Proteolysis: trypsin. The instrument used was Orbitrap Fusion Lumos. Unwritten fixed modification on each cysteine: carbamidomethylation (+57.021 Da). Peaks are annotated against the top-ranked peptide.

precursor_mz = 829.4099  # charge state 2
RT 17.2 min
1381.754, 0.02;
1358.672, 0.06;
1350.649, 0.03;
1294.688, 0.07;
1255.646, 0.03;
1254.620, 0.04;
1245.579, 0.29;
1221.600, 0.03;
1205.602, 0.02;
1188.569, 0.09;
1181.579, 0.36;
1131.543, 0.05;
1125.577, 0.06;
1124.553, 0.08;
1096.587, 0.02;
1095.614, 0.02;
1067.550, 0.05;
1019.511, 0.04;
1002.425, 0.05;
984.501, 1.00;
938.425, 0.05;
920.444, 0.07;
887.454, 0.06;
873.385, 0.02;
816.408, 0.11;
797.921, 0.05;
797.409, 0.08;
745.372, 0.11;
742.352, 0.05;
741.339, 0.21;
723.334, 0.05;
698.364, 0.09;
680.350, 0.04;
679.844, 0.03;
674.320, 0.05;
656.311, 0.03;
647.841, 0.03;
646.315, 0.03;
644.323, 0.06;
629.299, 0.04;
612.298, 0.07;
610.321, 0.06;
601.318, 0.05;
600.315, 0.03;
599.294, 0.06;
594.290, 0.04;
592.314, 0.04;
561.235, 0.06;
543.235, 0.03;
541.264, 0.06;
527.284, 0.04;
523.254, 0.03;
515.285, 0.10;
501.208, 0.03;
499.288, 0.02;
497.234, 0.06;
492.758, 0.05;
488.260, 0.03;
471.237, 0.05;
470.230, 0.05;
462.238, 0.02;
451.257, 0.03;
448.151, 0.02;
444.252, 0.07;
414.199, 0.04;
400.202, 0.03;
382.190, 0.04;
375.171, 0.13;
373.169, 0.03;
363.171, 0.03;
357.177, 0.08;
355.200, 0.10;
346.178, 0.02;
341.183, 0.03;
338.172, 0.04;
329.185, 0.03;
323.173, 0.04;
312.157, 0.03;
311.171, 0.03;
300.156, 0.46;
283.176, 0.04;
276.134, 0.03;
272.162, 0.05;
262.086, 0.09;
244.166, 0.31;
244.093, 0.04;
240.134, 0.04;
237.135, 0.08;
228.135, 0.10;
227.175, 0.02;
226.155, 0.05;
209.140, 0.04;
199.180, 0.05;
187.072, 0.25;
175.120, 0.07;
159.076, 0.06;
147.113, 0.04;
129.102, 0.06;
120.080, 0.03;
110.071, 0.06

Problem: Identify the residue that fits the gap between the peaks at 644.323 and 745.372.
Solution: The spacing of 101.049 matches threonine (T), whose residue mass is 101.048.

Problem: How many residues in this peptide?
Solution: A total of 17 residues.

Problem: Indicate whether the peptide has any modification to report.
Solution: Yes. What should be reported: oxidation on M7.

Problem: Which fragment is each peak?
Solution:
129.102 → y1-H2O
147.113 → y1
159.076 → a2
187.072 → b2
199.180 → internal IL-CO
226.155 → y2-H2O
227.175 → internal IL
228.135 → internal LGG
240.134 → internal PAA
244.166 → y2
262.086 → internal GGM(ox)
272.162 → a3
300.156 → b3
341.183 → internal PAAT
355.200 → y3-H2O
375.171 → internal LGGM(ox)
400.202 → y8-NH3++
444.252 → y4
492.758 → y10++
499.288 → a6
515.285 → y5
527.284 → b6
541.264 → internal PAATEA
610.321 → b7-CH4SO
644.323 → y6
647.841 → y14-CH4SO++
656.311 → b7-H2O
674.320 → b7
679.844 → y14++
680.350 → y14++ isotope
745.372 → y7
797.409 → precursor-CH4SO++
816.408 → y8
887.454 → y9
984.501 → y10
1131.543 → y11
1181.579 → y13-CH4SO
1188.569 → y12
1245.579 → y13
1350.649 → b15-CH4SO
1358.672 → y14

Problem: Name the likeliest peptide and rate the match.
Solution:
1. GEILGGM(ox)PAATEAAEPK (prob. 99%)

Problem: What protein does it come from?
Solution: Small ribosomal subunit protein uS3 (rpsC, Q9KNZ0), residues 205 to 221.

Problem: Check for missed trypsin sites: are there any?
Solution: None.

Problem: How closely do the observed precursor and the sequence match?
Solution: With a calculated m/z of 829.4087, the error comes to +1.4 ppm.

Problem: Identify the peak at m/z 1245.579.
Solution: The ion y13 gives the peak at m/z 1245.579; it corresponds to the last 13 residues (GGMPAATEAAEPK), charge 1+.